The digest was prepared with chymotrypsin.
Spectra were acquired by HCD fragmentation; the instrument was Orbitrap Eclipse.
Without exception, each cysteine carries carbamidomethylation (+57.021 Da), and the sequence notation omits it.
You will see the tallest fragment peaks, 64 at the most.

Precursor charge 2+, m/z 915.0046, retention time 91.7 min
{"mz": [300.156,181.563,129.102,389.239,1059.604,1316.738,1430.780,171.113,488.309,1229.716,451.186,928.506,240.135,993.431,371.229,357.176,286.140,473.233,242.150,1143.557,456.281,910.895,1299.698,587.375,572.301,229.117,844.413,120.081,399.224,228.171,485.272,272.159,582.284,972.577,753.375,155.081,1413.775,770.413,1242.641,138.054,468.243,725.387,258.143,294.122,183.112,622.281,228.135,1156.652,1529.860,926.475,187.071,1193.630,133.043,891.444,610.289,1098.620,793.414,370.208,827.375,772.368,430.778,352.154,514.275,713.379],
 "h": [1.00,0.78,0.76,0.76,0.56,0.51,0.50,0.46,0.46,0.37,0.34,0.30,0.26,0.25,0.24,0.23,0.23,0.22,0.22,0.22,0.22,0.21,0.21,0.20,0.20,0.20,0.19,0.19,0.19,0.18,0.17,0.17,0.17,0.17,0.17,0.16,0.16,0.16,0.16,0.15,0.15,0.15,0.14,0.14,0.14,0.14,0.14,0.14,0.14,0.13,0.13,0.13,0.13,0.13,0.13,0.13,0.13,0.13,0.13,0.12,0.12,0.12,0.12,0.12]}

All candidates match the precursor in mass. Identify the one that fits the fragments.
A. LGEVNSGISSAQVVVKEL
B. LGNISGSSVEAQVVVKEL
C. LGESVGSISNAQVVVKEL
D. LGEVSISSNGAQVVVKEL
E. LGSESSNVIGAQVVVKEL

A fits best.

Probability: 99%
Peak annotations: b3 = 300.16; y3 = 389.24; y10 = 1059.60; y13 = 1316.74; y14 = 1430.78; b2 = 171.11; y4 = 488.31; y12 = 1229.72; internal KE-H2O = 240.14; y3-H2O = 371.23; internal GEV = 286.14; b12 = 1143.56; internal VVKE = 456.28; y13-NH3 = 1299.70; y5 = 587.38; internal EV = 229.12; b4 = 399.22; internal VK = 228.17; a3 = 272.16; b6-H2O = 582.28; y9 = 972.58; b8-NH3 = 753.38; y14-NH3 = 1413.78; b8 = 770.41; b13 = 1242.64; internal KE = 258.14; internal QV = 228.14; y15 = 1529.86; b10-H2O = 926.48; internal GE = 187.07